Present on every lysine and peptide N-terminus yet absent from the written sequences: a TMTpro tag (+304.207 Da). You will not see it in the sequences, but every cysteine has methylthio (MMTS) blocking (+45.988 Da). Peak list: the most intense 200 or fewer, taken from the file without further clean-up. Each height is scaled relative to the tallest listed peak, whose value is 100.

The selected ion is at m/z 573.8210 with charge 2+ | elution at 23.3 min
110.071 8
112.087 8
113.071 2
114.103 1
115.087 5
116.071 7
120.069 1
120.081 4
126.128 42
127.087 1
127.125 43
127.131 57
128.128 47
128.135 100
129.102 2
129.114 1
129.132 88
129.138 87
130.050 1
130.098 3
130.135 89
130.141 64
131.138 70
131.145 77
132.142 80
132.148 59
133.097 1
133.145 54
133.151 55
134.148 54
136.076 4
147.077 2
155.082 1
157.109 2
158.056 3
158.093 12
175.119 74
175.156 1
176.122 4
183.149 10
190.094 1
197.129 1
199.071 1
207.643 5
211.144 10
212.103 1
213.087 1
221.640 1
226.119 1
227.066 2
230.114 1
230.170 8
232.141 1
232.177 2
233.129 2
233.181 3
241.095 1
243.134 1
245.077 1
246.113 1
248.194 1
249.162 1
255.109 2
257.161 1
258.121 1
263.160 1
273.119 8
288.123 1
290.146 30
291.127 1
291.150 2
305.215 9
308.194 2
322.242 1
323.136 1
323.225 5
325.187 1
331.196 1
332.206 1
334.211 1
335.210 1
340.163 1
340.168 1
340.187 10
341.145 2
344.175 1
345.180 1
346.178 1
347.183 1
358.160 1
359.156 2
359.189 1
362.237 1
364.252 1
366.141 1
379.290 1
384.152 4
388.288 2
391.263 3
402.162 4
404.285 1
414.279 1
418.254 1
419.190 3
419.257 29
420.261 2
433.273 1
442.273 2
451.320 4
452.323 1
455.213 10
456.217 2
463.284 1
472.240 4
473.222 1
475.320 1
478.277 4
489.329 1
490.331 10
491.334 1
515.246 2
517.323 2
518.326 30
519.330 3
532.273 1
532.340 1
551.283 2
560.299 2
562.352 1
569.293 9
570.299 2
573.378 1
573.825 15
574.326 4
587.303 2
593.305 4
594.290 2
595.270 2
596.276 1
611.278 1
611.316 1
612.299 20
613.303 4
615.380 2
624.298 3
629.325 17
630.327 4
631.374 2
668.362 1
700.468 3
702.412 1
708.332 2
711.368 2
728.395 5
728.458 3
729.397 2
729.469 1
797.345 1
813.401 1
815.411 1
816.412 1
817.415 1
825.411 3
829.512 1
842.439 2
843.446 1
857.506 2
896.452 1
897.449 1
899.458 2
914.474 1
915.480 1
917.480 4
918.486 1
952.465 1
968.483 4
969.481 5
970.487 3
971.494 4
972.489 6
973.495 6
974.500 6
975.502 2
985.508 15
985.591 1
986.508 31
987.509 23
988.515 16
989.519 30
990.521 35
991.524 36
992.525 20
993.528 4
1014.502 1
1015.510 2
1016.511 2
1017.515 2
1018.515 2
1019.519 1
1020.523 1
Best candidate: NVPLEDR
Conf.: secure
Next best: none in contention
PTMs: only the fixed ones
Elemental formula: C43[13C]7H84N12[15N]2O16
Precursor error: -7.9 ppm
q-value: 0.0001
Species: Homo sapiens
Measured neutral mass: 1145.627 Da
Cleavage: one end was not made by the enzyme
Assigned peaks:
175.119 → y1
290.146 → y2
419.190 → y3
532.273 → y4
629.325 → y5
728.395 → y6
419.257 → b1
518.326 → b2
615.380 → b3
728.458 → b4
857.506 → b5
157.109 → y1-H2O
158.093 → y1-NH3
273.119 → y2-NH3
402.162 → y3-NH3
515.246 → y4-NH3
611.316 → y5-H2O
612.299 → y5-NH3
711.368 → y6-NH3
391.263 → a1
490.331 → a2
700.468 → a4
829.512 → a5
573.825 → p(2+)
340.187 → internal PLE
358.160 → internal LED
455.213 → internal PLED
112.087 → imm. R-NH3
129.114 → imm. R
305.215 → whole tag
126.128 → reporter ion
127.125 → reporter ion
127.131 → reporter ion
128.128 → reporter ion
128.135 → reporter ion
129.132 → reporter ion
129.138 → reporter ion
130.135 → reporter ion
130.141 → reporter ion
131.138 → reporter ion
131.145 → reporter ion
132.142 → reporter ion
132.148 → reporter ion
133.145 → reporter ion
133.151 → reporter ion
134.148 → reporter ion
176.122 → y1+i
291.150 → y2+i
420.261 → b1+i
456.217 → internal PLED+i
491.334 → a2+i
519.330 → b2+i
574.326 → p(2+)+i
613.303 → y5-NH3+i
630.327 → y5+i
729.397 → y6+i

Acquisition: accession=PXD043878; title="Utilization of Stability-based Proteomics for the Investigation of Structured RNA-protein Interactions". This one is from Homo sapiens. Digest: trypsin. Data were collected with HCD fragmentation on Orbitrap Exploris 480.